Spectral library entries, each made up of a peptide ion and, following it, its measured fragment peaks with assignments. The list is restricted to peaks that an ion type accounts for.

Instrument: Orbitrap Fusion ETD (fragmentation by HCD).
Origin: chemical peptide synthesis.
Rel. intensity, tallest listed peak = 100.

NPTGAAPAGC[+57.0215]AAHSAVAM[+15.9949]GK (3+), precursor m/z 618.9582
(110.071,24) "immonium H"
(129.102,20) "y_1-H2O"
(133.043,5) "immonium C(cam)"
(147.112,10) "y_1"
(184.108,7) "a_2"
(195.076,6) "b_2-NH3"
(212.104,31) "b_2"
(353.149,7) "b_4-NH3"
(424.182,6) "b_5-NH3"
(580.946,17) "y_19^3"
(588.267,17) "y_12^2"
(588.777,8) "b_13^2"
(612.961,9) "precursor-H2O^3"
(623.792,8) "y_13^2"
(640.314,25) "y_14-CH4SO^2"
(663.309,18) "b_8-NH3"
(672.312,100) "y_14^2"
(707.833,26) "y_15^2"
(739.859,9) "y_17-CH4SO^2"
(743.352,7) "y_16^2"
(771.865,27) "y_17^2"
(817.377,37) "b_18-H2O^2"
(822.386,19) "y_18^2"
How sure: 99%

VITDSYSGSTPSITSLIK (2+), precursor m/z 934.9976
(129.102,5) "y_1-H2O"
(136.075,7) "immonium Y"
(147.113,23) "y_1"
(185.164,44) "a_2"
(197.128,8) "internal IT-H2O"
(213.159,35) "b_2"
(215.140,9) "internal IT"
(217.082,9) "internal TD"
(260.196,5) "y_2"
(298.177,20) "internal PSI"
(314.209,5) "b_3"
(460.313,12) "y_4"
(516.265,7) "b_5"
(561.360,24) "y_5"
(858.528,92) "y_8"
(959.577,21) "y_9"
(1046.603,26) "y_10"
(1103.633,77) "y_11"
(1190.664,100) "y_12"
(1353.722,35) "y_13"
(1440.749,30) "y_14"
(1555.778,18) "y_15"
How sure: 99%

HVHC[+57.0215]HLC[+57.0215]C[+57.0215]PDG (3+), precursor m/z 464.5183
(110.064,3) "b_2-H2O^2"
(110.071,68) "immonium H"
(133.043,38) "immonium C(cam)"
(209.140,29) "a_2"
(237.135,36) "b_2"
(270.109,39) "y_3-H2O"
(288.118,20) "y_3"
(336.146,33) "b_5^2"
(356.184,5) "b_3-H2O"
(373.119,6) "internal C[+57.0215]PD"
(392.688,47) "b_6^2"
(472.703,100) "b_7^2"
(534.228,6) "b_4"
(548.244,3) "internal HC[+57.0215]HL"
(552.717,79) "b_8^2"
(658.758,4) "b_10^2"
(671.282,24) "b_5"
(672.297,5) "b_5+i"
(784.365,15) "b_6"
(785.379,4) "b_6+i"
(840.310,5) "y_7-H2O"
(841.326,3) "y_7-H2O+i"
How sure: 99%

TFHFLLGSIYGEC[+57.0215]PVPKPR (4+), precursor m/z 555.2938
(102.055,5) "immonium E"
(110.071,29) "immonium H"
(120.081,44) "immonium F"
(133.043,7) "immonium C(cam)"
(136.076,57) "immonium Y"
(143.118,20) "internal LG-CO"
(169.133,15) "internal PV-CO"
(171.113,15) "internal LG"
(173.128,22) "internal SI-CO"
(175.119,7) "y_1"
(197.129,12) "internal PV"
(199.181,6) "internal LL-CO"
(201.123,16) "internal SI"
(227.176,4) "internal LL"
(249.160,12) "y_4^2"
(272.168,14) "y_2"
(285.134,6) "internal FH"
(347.104,5) "internal GEC[+57.0215]"
(386.181,4) "b_3"
(401.541,11) "y_10^3"
(427.240,23) "y_7^2"
(491.758,6) "y_8^2"
(497.320,52) "y_4"
(510.162,12) "internal YGEC[+57.0215]"
(511.268,6) "y_9-H2O^2"
(520.272,51) "y_9^2"
(533.251,16) "b_4"
(581.310,5) "b_10-H2O^2"
(601.803,100) "y_10^2"
(618.340,4) "a_5"
(646.336,17) "b_5"
(693.442,56) "y_6"
(730.375,5) "y_13^2"
(759.417,20) "b_6"
(816.430,14) "b_7"
(853.459,5) "y_7"
(885.463,22) "b_8-H2O"
(903.474,18) "b_8"
How sure: 99%